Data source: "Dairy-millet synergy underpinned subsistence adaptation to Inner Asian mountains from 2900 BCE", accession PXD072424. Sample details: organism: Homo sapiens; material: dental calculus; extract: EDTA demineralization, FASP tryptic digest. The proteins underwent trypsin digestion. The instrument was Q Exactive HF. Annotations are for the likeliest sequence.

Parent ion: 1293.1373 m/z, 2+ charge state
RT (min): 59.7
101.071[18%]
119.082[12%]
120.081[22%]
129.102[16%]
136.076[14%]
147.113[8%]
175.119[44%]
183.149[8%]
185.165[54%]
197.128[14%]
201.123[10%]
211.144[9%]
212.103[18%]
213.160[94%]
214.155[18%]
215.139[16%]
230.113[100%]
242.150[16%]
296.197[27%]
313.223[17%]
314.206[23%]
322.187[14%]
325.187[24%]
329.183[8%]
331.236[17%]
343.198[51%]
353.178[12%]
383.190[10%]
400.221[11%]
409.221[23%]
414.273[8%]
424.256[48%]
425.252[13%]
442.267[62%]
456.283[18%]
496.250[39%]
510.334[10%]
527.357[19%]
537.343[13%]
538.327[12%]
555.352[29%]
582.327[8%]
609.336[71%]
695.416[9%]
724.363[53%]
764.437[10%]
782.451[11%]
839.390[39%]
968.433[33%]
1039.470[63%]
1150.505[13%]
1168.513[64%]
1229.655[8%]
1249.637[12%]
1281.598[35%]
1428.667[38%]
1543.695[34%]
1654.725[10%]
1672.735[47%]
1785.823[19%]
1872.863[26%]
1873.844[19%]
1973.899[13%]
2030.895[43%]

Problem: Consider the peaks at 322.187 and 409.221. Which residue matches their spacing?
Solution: gap=87.034; residue=serine (S); residue mass=87.032

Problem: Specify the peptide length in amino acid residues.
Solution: It has 23 residues.

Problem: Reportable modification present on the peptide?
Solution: Yes, modified as follows: deamidation on Q10.

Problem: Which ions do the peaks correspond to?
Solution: y1 = 175.12; y2 = 322.19; y3 = 409.22; y4 = 496.25; y5 = 609.34; y6 = 724.36; y7 = 839.39; y8 = 968.43; y9 = 1039.47; y10 = 1168.51; y11 = 1281.60; y12 = 1428.67; y13 = 1543.70; y14 = 1672.74; y15 = 1785.82; y16 = 1872.86; y17 = 1973.90; b2 = 213.16; b3 = 314.21; b4 = 442.27; b5 = 555.35; y10-H2O = 1150.51; y14-H2O = 1654.73; b3-H2O = 296.20; b4-H2O = 424.26; b5-H2O = 537.34; b5-NH3 = 538.33; b7-H2O = 695.42; a2 = 185.17; a4 = 414.27; a5 = 527.36; internal LT-H2O = 197.13; internal SI = 201.12; internal TQ-H2O = 212.10; internal QI-CO = 214.16; internal LT = 215.14; internal TQ = 230.11; internal QI = 242.15; internal LTQ-H2O = 325.19; internal LTQ = 343.20; internal TQIG = 400.22; internal LTQI = 456.28; immonium Q = 101.07; immonium F = 120.08

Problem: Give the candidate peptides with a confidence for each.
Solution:
  VLTQIGTSIQ(deam)DFIEAEDDLSSFR: 99%

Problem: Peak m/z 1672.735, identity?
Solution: At m/z 1672.735: y14, corresponding to the last 14 residues (QDFIEAEDDLSSFR), charge 1+.

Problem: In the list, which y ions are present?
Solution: y1, y2, y3, y4, y5, y6, y7, y8, y9, y10, y11, y12, y13, y14, y15, y16 and y17.

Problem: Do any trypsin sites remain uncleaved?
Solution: The peptide contains none.